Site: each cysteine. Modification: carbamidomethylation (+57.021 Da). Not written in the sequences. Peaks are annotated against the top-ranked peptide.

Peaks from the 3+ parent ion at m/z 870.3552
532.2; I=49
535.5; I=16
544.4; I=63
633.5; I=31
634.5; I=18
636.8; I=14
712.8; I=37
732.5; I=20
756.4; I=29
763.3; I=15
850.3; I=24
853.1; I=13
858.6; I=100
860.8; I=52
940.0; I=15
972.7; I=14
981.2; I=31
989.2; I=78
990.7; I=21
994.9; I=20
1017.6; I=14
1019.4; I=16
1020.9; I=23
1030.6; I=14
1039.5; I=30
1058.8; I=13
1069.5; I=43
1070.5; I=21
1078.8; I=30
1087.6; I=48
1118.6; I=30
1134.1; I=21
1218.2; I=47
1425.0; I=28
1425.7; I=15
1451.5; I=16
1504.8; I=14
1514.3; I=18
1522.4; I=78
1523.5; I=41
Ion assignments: y5+ 532.2; y6+ +T 633.5; y7+ +V 732.5; y10+ +PEE 1087.6; y10++ 544.4; y20++ 1078.8; b9+ 1019.4; b13+ 1451.5; b14+ +A 1522.4; b18++ 989.2; b19++ +T 1039.5; b21++ +GT 1118.6; b23++ +QA 1218.2; y19-H3PO4++ 981.2; b14-H3PO4++ 712.8; y9+ or b19-H3PO4++ 990.7; b21-H3PO4++ or y20-H2O++ 1069.5; b14+ isotope 1523.5
Match: QPVEPAS(+79.97)DDSDDDAPEEVTGTQAR
Confidence in the match: 75%
Not ruled out: QPVEPASDDS(+79.97)DDDAPEEVTGTQAR - 15%
These differ only in where the modification sits.

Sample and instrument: Sample conditions: organism: Chlamydomonas reinhardtii; material: cells; genotype: tar1-1 mutant; medium: photoautotrophic, nitrogen-deficient, air with 5% CO2. The digest was prepared with trypsin. The instrument in this experiment was LTQ Orbitrap. Fragment tolerance: 0.5 m/z.